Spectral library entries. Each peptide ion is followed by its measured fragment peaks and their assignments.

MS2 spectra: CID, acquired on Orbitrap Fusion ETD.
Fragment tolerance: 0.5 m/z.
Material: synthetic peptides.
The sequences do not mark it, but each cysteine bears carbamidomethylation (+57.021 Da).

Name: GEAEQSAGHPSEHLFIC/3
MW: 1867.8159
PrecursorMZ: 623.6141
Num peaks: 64
187.1 46 b2
258.1 39 b3
292.1 40 y2
387.1 48 b4
465.2 68
501.8 33 y8++
510.3 30
515.2 42 b5
532.2 53
548.3 41
549.4 36
555.7 68
561.8 258
566.3 33
567.3 31
570.4 45 y9++
571.4 55
579.4 37
580.5 35
585.3 31
588.2 48
589.2 36
593.2 35
595.4 50
596.3 40
599.1 217 y10++
602.1 66 b6
603.2 35 b6 iso1
604.4 38
605.4 149
606.3 168
608.4 47
609.8 40
611.6 172
612.3 158
614.6 189
615.4 141
617.3 32
634.7 68
673.2 32 b7
674.2 35
677.8 148 y12++
678.4 157
715.8 36 b14++
733.2 89
733.9 95
742.1 332 y13++
742.9 60
753.5 40
765.0 36
789.6 132 b15++
797.6 60
806.6 300 y14++
807.5 53
828.3 50
829.3 46
833.3 37
836.7 36
837.5 94
842.1 999 y15++
843.0 183
846.1 447 b16++
847.0 91
1002.4 33 y8
Certainty: 0.99

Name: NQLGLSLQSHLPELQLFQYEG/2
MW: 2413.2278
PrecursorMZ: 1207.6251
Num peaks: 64
496.2 85 y4
643.2 123 y5
681.4 82
756.4 135 y6
830.1 158 b15++
884.4 165 y7
885.4 84 y7 iso1
886.6 228 b16++
903.6 89
951.7 98
959.9 113
960.6 174
967.6 97
997.5 101 y8
1015.4 191
1016.2 125
1024.3 526 b18++
1025.2 106
1049.3 114
1078.6 97 b10
1079.7 100
1086.9 124
1088.9 103
1096.9 334
1097.6 268
1105.9 935
1106.7 154
1148.6 117
1152.7 122
1156.4 101
1160.9 108
1161.8 410
1162.7 107
1163.6 89
1170.4 999 b20++
1171.2 211
1175.7 158
1176.7 90
1179.8 127
1189.8 194
1190.6 165
1191.6 548 b11
1192.6 300 b11 iso1
1193.6 98
1223.6 218 y10
1224.7 117 y10 iso1
1417.7 198 b13
1418.7 135 b13 iso1
1530.8 535 b14
1531.8 471 b14 iso1
1532.8 91
1560.7 166 y13
1561.8 163 y13 iso1
1658.9 392 b15
1659.9 360 b15 iso1
1660.8 87
1688.8 104 y14
1771.9 350 b16
1772.9 371 b16 iso1
1774.0 84
1888.9 106 y16
1889.9 125 y16 iso1
1918.9 290 b17
1919.9 328 b17 iso1
Certainty: 0.99

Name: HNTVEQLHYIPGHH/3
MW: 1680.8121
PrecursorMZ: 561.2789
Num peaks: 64
252.1 71 b2
292.1 64
416.2 460
417.2 126
430.5 64
447.2 286 y4
448.2 71 y4 iso1
466.3 114
471.1 73
472.1 62
475.5 140
480.3 225 b8++
490.3 87
497.2 72
503.5 65
508.2 69
515.7 383 y13+++
516.9 122
523.6 65
525.1 64
526.1 111
529.4 206
530.2 77
533.3 89
534.4 107
538.8 133
539.4 77
540.4 109
541.2 93
542.3 171 y5-H2O or y9-H2O++
543.3 522
544.2 200
545.3 75
546.3 124
547.3 94
548.2 76
549.2 235
549.8 263
552.1 999
552.9 353
553.8 64
555.3 817 precursor-H2O+++
604.4 78
606.3 66
618.4 193 b10++
657.4 117
669.5 63
675.3 66
688.3 126
695.5 79 b12++
705.3 287 y6-H2O
706.5 212
716.1 246 y12++
723.4 118 y6
735.3 97
750.0 189
755.0 121 b13-H2O++
764.0 791 b13++
765.0 65
773.0 435 y13++
786.4 78
822.4 159 b7
974.4 64
1235.6 111 b10
Certainty: 0.99

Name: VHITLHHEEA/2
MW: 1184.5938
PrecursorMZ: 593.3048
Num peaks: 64
237.1 212 b2
350.2 129 b3
470.4 53
478.2 54
484.2 119 b8++
485.1 196 y4
486.2 52 y4 iso1
501.2 65
516.3 66
517.1 51
529.4 126
534.5 51
535.4 78
536.3 57
537.3 74
540.3 57
543.9 216 y9++
544.8 88
546.0 60
548.7 239 b9++
549.3 234
550.2 114
555.9 79
557.1 68
558.2 102
561.5 119
562.2 88
563.3 80
564.4 79
565.4 125
566.4 80
567.5 81
571.1 88
572.2 126
574.2 153
575.3 303
576.2 248
577.1 67
578.3 93
579.4 73
580.6 52
581.8 124
582.5 77
584.5 999 precursor-H2O++
585.3 306
587.4 116
588.1 55
622.3 70 y5
701.4 71 b6
709.4 100
713.4 51
724.5 145
725.4 63
735.4 51 y6
759.4 52
768.4 62
781.4 108
789.6 63
802.5 91
836.4 184 y7
837.3 117 y7 iso1
838.5 76
949.4 291 y8
950.5 198 y8 iso1
Certainty: 0.99

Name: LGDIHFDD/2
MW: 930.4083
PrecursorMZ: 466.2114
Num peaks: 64
171.1 185 b2
205.1 93
249.1 103 y2
261.2 71
262.1 116
263.0 160
286.0 193 b3
295.1 59
349.3 68
353.2 56
360.3 77
361.2 372
365.2 69
371.3 111 a4
381.2 83 b4-H2O or y6++
396.1 184 y3
399.6 743 b7++
400.3 148
401.4 56
409.4 75
420.3 67
421.4 78
423.1 75
428.1 61
429.1 64
430.1 56
437.3 65
438.2 231
443.4 108
444.4 70
446.4 65
447.2 127
448.2 359
449.0 140
450.1 57
451.0 71
451.9 95
452.8 67
454.1 95
456.6 183
457.3 839 precursor-H2O++
458.9 55
459.7 135
460.4 124
515.4 67
533.2 217 y4
536.3 298 b5
537.3 60 b5 iso1
585.3 54
628.4 76 y5-H2O
646.3 207 y5
647.4 61 y5 iso1
668.3 80
669.3 54
683.3 162 b6
685.3 96
702.4 62
761.3 716 y6
762.2 121 y6 iso1
798.4 286 b7
799.4 80 b7 iso1
800.3 71
818.3 999 y7
819.4 250 y7 iso1
Certainty: 0.99